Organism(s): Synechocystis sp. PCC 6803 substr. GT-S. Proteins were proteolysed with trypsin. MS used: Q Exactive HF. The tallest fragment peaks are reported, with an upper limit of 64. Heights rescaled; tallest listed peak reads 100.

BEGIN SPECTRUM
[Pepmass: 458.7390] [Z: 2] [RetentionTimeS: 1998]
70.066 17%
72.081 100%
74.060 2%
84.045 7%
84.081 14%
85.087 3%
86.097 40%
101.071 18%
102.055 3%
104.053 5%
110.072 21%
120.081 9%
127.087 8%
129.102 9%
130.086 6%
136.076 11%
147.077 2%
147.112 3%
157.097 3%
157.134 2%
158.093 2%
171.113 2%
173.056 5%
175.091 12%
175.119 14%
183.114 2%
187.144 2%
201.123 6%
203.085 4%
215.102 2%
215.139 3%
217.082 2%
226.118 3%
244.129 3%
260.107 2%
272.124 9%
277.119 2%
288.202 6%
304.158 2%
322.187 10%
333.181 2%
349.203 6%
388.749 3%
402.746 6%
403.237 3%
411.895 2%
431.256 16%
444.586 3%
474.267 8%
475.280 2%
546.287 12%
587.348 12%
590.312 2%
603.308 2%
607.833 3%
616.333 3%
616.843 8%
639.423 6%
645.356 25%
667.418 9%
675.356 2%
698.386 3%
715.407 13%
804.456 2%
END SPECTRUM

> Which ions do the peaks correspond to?
y1 +R (175.12), y2 +I (288.20), y4 +EE (546.29), y5 +V (645.36), b2 +DG (173.06), b3 +V (272.12), y1-NH3 (158.09), a3 (244.13), int GV-CO (129.10), int GV (157.10), imm. V (72.08), imm. E-H2O (84.05), imm. L/I (86.10), imm. E (102.06)

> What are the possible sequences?
DGVVEEIR (prob. 95%)

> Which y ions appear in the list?
y1, y2, y4 and y5.